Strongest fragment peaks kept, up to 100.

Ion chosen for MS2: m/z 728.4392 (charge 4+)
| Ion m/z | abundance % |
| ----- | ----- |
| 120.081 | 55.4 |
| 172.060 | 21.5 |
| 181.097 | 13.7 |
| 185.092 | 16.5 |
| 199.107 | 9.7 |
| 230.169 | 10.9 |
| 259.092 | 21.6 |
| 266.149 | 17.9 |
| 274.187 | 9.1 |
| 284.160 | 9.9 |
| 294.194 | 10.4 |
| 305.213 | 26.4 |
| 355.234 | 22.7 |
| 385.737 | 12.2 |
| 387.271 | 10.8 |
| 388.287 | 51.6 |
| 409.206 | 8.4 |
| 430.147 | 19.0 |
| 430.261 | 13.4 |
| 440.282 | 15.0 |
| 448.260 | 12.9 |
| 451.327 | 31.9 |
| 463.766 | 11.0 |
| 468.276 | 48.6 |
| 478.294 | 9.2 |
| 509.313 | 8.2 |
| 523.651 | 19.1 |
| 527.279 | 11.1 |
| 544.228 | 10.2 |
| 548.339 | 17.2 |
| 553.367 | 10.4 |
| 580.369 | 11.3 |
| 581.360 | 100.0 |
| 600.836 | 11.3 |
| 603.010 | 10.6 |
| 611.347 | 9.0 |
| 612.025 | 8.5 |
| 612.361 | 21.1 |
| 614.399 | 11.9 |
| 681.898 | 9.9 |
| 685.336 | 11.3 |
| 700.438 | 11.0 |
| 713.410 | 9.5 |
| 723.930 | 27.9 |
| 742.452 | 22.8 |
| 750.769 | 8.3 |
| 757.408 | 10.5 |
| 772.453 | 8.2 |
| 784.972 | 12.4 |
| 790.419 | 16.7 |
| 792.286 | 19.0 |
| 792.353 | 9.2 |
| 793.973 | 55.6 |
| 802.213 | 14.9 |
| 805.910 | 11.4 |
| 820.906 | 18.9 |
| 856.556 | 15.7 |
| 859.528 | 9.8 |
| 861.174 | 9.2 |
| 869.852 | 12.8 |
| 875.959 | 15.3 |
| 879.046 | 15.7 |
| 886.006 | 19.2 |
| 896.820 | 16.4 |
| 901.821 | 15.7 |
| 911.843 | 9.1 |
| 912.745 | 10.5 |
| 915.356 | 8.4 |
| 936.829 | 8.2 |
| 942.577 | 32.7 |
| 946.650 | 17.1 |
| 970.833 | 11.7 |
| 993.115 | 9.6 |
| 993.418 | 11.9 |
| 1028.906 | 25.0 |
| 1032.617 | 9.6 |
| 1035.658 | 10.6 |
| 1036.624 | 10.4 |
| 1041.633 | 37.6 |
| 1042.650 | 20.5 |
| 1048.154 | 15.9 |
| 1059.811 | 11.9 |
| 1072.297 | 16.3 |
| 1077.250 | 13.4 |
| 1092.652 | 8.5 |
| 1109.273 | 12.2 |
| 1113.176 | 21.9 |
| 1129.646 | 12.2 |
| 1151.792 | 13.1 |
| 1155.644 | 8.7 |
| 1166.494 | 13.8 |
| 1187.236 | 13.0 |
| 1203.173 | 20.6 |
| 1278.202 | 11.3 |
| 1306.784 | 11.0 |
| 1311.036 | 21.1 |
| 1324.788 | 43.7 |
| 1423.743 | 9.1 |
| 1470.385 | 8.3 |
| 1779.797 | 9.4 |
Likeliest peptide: (+304.21)-YIFPTLDK(+304.21)PSVVSLQNLIVR - confident
Modifications: a TMTpro tag on the N-terminus and a TMTpro tag on K8
Theoretical neutral mass: 2909.7239 Da
Error: +1.3 ppm
Explained intensity: 36%
Bond coverage: 12 of 19
Observed mass: 2909.728 Da
Fragment matches: [(581.360, "b2"), (793.973, "b8 2+"), (120.081, "imm(F)"), (468.276, "b1"), (1324.788, "y12"), (1041.633, "y9"), (942.577, "y8"), (723.930, "prec-H2O 4+"), (305.213, "intact tag"), (742.452, "y6"), (886.006, "b10 2+"), (266.149, "int. PSV-H2O"), (879.046, "y13 2+"), (440.282, "a1"), (784.972, "b8-H2O 2+"), (614.399, "y5"), (1306.784, "y12-H2O"), (700.438, "a3"), (387.271, "y3"), (553.367, "a2"), (284.160, "int. PSV"), (993.115, "y15 2+"), (274.187, "y2")]

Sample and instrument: Organism of origin: Homo sapiens. The sample: run type: fraction series; material: spinal cord tissue; extract: high-pH reversed-phase peptide fraction; fraction: 57. Proteins were proteolysed with trypsin. Peptides were fragmented with HCD and the spectra were recorded on Orbitrap Astral.